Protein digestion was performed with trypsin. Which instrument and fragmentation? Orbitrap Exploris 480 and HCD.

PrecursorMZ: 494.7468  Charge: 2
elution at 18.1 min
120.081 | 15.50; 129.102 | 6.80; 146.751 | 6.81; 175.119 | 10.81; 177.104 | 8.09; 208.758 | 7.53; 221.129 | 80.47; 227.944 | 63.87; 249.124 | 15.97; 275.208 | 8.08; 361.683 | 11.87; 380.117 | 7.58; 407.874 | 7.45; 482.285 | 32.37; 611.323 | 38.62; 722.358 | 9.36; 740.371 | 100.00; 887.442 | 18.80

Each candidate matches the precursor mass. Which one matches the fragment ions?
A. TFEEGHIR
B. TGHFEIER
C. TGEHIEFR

The answer is TFEEGHIR, option A. b and y ions matched to peaks: 6 for A, 2 for B and 2 for C.

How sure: confident
Matched peaks:
mz,ion
175.119,y1
482.285,y4
611.323,y5
740.371,y6
887.442,y7
249.124,b2
722.358,y6-H2O
361.683,y6-H2O^2+
221.129,a2
120.081,immonium F